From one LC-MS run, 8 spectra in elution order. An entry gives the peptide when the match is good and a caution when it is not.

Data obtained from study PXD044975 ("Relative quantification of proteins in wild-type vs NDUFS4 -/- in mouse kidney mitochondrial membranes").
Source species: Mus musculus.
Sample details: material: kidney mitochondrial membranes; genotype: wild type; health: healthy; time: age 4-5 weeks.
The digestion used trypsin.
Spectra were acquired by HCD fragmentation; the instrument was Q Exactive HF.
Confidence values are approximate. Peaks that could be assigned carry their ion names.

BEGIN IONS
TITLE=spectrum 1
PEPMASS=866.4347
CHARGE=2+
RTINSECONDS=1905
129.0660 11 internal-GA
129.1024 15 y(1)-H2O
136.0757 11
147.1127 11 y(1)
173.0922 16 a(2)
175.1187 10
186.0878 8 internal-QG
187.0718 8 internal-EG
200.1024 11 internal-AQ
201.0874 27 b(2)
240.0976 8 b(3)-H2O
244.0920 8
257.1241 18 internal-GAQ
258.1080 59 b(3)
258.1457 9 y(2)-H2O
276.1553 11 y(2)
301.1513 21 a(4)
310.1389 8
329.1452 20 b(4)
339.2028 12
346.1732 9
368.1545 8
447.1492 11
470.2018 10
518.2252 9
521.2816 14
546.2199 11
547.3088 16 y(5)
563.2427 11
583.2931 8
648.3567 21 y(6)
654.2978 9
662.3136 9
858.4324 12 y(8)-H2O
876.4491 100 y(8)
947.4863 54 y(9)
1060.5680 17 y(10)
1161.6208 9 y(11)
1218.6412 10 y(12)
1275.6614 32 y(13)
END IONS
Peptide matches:
1. AEGAQGGTIAPMTGTIEK, probability 99%
Formula: C72H122N20O27S
Explained intensity: 76%
Protein: Methylcrotonoyl-CoA carboxylase subunit alpha, mitochondrial (Mccc1, Q99MR8)
Organism: Mus musculus

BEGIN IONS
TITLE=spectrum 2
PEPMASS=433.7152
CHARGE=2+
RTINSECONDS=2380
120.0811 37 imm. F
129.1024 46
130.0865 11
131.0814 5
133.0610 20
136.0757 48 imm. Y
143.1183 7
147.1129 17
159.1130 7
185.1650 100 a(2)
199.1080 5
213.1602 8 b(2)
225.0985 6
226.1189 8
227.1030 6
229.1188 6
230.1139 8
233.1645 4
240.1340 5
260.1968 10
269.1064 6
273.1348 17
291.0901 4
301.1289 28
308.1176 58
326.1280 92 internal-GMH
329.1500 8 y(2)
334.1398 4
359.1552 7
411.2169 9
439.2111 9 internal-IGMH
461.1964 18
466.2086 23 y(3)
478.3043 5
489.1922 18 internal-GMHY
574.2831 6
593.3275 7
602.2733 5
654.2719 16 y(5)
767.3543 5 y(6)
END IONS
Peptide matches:
1. VIGMHYF, probability 40%

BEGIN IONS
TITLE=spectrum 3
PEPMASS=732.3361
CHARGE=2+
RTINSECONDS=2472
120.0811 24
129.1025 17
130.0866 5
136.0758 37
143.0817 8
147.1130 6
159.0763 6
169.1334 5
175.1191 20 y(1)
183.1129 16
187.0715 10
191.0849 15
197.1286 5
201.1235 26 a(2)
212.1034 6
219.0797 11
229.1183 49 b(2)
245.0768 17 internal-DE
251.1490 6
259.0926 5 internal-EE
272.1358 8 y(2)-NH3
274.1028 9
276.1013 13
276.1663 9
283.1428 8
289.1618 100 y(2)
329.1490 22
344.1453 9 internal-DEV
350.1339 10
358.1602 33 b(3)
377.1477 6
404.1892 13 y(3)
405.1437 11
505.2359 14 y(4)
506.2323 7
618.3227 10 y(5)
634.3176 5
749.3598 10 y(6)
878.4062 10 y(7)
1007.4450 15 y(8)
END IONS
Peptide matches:
1. IDEVEEMLTN(deam)NR, probability 98%
Formula: C59H98N16O25S
Explained intensity: 55%
Protein: NADH dehydrogenase [ubiquinone] iron-sulfur protein 2, mitochondrial (Ndufs2, Q91WD5)
Organism: Mus musculus

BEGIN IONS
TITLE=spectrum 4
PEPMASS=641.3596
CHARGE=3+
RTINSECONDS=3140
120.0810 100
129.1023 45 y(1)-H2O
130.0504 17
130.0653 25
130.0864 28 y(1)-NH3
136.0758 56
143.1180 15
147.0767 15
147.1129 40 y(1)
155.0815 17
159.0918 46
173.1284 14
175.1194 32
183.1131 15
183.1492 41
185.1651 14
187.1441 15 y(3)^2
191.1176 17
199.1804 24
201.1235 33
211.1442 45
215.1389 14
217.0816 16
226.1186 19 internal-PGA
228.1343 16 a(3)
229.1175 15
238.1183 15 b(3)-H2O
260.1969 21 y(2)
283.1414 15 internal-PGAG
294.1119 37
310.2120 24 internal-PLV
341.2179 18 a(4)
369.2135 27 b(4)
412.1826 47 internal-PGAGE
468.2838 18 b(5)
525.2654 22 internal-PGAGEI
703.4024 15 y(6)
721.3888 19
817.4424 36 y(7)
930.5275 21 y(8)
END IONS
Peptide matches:
1. ASPLVPGAGEIINTDNIIK, probability 90%
Formula: C85H144N22O28
Explained intensity: 41%
Protein: ATP-binding cassette sub-family D member 3 (Abcd3, P55096)
Organism: Mus musculus

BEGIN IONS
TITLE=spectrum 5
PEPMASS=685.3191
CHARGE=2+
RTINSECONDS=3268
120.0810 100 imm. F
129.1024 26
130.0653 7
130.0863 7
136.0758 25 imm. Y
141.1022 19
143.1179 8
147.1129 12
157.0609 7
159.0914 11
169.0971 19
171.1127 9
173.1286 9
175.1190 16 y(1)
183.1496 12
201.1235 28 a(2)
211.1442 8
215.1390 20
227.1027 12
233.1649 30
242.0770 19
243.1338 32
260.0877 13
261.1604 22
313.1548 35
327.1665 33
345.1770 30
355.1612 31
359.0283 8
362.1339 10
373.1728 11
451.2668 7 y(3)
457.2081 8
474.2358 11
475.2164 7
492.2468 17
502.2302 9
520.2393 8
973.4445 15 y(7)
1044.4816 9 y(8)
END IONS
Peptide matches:
1. DLPAFEMDIYR, probability 60%

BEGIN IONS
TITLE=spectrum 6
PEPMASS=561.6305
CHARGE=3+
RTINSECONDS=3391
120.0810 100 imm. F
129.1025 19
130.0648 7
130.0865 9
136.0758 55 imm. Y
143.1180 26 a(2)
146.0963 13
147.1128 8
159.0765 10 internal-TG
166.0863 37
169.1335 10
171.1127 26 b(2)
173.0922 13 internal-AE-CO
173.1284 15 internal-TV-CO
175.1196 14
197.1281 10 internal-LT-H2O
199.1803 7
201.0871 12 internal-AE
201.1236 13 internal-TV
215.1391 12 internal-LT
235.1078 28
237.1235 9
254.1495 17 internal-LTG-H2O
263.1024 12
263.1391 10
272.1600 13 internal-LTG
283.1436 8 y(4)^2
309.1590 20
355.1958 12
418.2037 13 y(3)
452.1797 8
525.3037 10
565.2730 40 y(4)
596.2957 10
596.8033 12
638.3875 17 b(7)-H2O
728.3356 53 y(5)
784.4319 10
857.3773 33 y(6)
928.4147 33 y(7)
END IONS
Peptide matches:
1. VALTGLTVAEYFRDQ, probability 85%
Formula: C76H119N19O24
Explained intensity: 66%
Protein: ATP synthase F(1) complex catalytic subunit beta, mitochondrial (Atp5f1b, P56480)
Organism: Mus musculus

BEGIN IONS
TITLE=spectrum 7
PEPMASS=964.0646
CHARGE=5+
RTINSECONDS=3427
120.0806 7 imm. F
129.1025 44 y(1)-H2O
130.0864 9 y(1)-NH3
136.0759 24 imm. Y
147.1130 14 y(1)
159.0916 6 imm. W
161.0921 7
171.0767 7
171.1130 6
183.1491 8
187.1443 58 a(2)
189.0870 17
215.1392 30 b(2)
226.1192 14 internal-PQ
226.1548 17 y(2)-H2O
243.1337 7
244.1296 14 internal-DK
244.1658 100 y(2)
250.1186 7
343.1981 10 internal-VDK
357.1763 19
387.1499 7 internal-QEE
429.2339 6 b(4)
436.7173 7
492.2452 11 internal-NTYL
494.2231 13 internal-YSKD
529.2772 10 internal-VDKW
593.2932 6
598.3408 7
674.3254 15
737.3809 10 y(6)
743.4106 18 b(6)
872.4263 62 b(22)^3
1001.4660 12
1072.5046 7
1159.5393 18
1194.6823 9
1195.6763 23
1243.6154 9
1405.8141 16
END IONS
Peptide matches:
1. TLVDKWPDFNTVVIRPQEEDMTDDLDHYNNTYLVYSKDPK picked at isotope +2, probability 40%
2. TLVDKWPDFN(deam)TVVIRPQEEDMTDDLDHYNNTYLVYSKDPK picked at isotope +1, probability 5%
3. TLVDKWPDFNTVVIRPQEEDMTDDLDHYN(deam)NTYLVYSKDPK picked at isotope +1, probability 5%
4. TLVDKWPDFNTVVIRPQEEDMTDDLDHYNN(deam)TYLVYSKDPK picked at isotope +1, probability 5%
Deamidation and a 13C precursor both add about 1 Da.

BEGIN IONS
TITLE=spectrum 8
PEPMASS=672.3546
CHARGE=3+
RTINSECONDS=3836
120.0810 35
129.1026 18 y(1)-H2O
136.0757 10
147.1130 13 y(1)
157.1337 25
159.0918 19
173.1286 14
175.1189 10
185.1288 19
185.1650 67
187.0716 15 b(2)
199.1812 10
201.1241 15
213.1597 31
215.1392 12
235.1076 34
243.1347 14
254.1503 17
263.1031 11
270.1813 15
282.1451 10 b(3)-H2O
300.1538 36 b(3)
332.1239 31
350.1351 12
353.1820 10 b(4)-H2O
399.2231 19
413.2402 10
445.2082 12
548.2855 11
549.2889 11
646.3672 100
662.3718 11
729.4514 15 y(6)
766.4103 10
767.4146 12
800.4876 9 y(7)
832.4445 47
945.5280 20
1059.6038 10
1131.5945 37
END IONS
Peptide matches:
1. EGIAAGGVMDVNTALQEVLK, probability 90%
Formula: C86H147N23O30S
Explained intensity: 15%
Protein: Small ribosomal subunit protein eS12 (Rps12, P63323)
Organism: Mus musculus